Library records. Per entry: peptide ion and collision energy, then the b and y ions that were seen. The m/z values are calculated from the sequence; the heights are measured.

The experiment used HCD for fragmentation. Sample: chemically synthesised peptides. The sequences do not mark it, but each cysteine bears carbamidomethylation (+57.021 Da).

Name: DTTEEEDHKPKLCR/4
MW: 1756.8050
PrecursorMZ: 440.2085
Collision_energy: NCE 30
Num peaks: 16
175.119 6 y1+
217.082 26 b2+
313.517 34 y7+++
337.194 12 y5++
401.242 6 y6++
437.887 15 y10+++
469.771 18 y7++
475.228 32 b12+++
480.902 33 y11+++
514.584 100 y12+++
527.285 9 y8++
548.267 11 y13+++
591.806 18 y9++
656.327 63 y10++
673.381 24 y5+
720.849 21 y11++

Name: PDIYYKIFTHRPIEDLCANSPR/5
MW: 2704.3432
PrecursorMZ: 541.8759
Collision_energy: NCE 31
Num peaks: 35
136.589 1 y2++
175.119 13 y1+
180.106 2 y3++
213.087 32 b2+
237.127 3 y4++
272.172 26 y2+
272.646 1 y5++
326.171 14 b3+
352.661 5 y6++
359.204 42 y3+
447.242 2 b7++
473.247 100 y4+
478.922 1 b11+++
489.234 6 b4+
511.273 1 b12+++
520.776 1 b8++
522.260 1 y13+++
544.284 67 y5+
548.968 2 b13+++
591.982 3 b14+++
630.325 93 b15+++
639.830 1 b10++
652.298 5 b5+
668.019 13 b16+++
685.358 4 y17+++
704.314 14 y6+
717.880 3 b11++
721.363 2 b17+++
780.393 2 b6+
822.948 1 b13++
887.470 2 b14++
893.477 2 b7+
944.983 39 b15++
1001.525 10 b16++
1081.541 1 b17++

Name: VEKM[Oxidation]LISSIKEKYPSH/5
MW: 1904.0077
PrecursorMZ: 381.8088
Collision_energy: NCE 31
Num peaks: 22
156.077 100 y1+
170.584 6 y3++
229.118 4 b2+
243.109 24 y2+
252.116 2 y4++
309.170 1 b5++
316.164 1 y5++
340.162 57 y3+
357.213 2 b3+
363.529 2 y9+++
392.540 2 y10+++
444.732 17 y7++
501.274 11 y8++
503.225 13 y4+
544.790 10 y9++
588.306 37 y10++
617.333 2 b5+
631.320 7 y5+
644.848 2 y11++
760.362 9 y6+
888.457 9 y7+
1001.541 1 y8+

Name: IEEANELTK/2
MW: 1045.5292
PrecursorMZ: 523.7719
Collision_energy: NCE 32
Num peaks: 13
147.113 9 y1+
243.134 53 b2+
248.160 12 y2+
338.187 2 y6++
361.245 13 y3+
372.177 8 b3+
490.287 5 y4+
557.257 4 b5+
604.330 13 y5+
675.367 28 y6+
686.299 3 b6+
804.410 100 y7+
933.452 64 y8+

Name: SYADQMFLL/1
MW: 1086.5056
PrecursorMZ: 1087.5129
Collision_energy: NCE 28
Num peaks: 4
322.140 30 b3+
565.225 49 b5+
696.266 100 b6+
843.334 77 b7+

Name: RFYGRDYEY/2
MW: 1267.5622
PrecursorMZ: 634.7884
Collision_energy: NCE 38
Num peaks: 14
182.081 32 y1+
304.177 9 b2+
311.124 5 y2+
340.685 19 b5++
398.198 100 b6++
467.240 13 b3+
479.730 7 b7++
524.262 17 b4+
544.251 26 b8++
680.363 3 b5+
745.315 3 y5+
802.337 29 y6+
965.400 39 y7+
1112.468 41 y8+

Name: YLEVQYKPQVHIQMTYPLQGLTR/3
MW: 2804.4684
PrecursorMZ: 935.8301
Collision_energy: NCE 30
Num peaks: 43
175.119 9 y1+
276.167 3 y2+
277.155 87 b2+
392.737 6 y7++
406.197 100 b3+
446.272 9 y4+
474.269 2 y8++
505.266 24 b4+
574.331 8 y5+
633.324 15 b5+
687.415 4 y6+
693.364 28 b11++
749.906 12 b12++
779.414 20 y13++
784.468 82 y7+
796.388 11 b6+
813.936 20 b13++
828.948 3 y14++
879.456 10 b14++
892.977 3 y15++
924.483 7 b7+
929.980 4 b15++
941.504 82 y16++
947.531 34 y8+
1005.551 36 y17++
1011.511 4 b16++
1048.579 39 y9+
1087.083 38 y18++
1149.594 3 b9+
1151.112 23 y19++
1179.619 39 y10+
1180.609 23 b19++
1200.646 18 y20++
1248.662 13 b10+
1265.168 20 y21++
1265.662 29 b21++
1307.678 62 y11+
1385.721 7 b11+
1420.762 25 y12+
1498.805 3 b12+
1557.821 13 y13+
1656.889 3 y14+
1882.000 6 y16+

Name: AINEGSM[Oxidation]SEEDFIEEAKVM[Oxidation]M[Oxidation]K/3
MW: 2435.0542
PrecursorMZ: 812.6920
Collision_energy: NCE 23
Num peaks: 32
147.113 1 y1+
185.128 28 b2+
294.148 2 y2+
299.171 24 b3+
370.196 1 y6++
428.214 13 b4+
434.717 2 y7++
441.184 6 y3+
485.235 3 b5+
499.238 4 y8++
540.252 4 y4+
555.780 1 y9++
572.267 2 b6+
629.315 3 y10++
668.347 3 y5+
686.828 3 y11++
719.303 3 b7+
815.871 11 y13++
859.387 27 y14++
868.427 3 y7+
932.904 19 y15++
935.378 1 b9+
976.420 27 y16++
997.469 7 y8+
998.446 4 b18++
1004.931 100 y17++
1069.452 36 y18++
1110.553 3 y9+
1126.474 51 y19++
1179.447 1 b11+
1257.622 2 y10+
1372.649 1 y11+